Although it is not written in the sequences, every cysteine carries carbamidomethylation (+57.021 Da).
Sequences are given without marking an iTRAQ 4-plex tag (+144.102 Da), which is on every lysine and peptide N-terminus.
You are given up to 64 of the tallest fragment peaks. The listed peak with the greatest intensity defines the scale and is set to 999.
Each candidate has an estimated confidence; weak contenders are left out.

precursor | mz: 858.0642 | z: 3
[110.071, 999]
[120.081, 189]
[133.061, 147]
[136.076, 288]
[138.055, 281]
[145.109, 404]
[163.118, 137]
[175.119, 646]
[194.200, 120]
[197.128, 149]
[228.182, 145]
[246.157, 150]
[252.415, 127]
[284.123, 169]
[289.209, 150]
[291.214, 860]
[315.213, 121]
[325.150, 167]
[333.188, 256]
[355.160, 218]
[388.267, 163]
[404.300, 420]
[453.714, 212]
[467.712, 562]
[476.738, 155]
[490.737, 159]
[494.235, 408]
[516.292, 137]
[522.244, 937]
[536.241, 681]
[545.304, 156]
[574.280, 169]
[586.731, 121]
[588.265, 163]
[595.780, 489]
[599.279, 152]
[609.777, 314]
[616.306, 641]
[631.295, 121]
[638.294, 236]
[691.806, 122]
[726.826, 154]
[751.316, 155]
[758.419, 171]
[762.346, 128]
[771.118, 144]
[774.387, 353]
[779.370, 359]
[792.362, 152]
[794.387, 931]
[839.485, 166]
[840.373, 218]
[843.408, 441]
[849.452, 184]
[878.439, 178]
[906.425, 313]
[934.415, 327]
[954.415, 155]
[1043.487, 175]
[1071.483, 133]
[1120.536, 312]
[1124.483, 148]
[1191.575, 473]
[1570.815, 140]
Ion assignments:
mz,ion
175.119,y1
333.188,y3
616.306,y6
779.370,y7
878.439,y8
1120.536,y11
1191.575,y12
246.157,b1
774.387,b5
934.415,b6
467.712,b6 2+
1071.483,b7
536.241,b7 2+
609.777,b8 2+
726.826,b10 2+
599.279,y6-NH3
762.346,y7-NH3
906.425,a6
1043.487,a7
284.123,internal PGE
355.160,internal PGEA
110.071,immonium H
120.081,immonium F
136.076,immonium Y
145.109,cleaved tag
Possible sequences:
1) TRENECHFYAGGQVYPGEASR, confident, 99%
Chemical formula: C107[13C]3H162N33[15N]O36S
Calculated monoisotopic mass: 2571.1683 Da
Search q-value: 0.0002
Residues whose order the peaks leave open: R2-E5, G11-Q13, P16-E18, A19-S20

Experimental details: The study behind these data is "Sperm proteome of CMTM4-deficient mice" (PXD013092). Derived from Mus musculus. Recorded for this sample: material: sperm; itraq mix: Cmtm4 knockout and wild type. Digestion enzyme: trypsin. These spectra were measured on Q Exactive.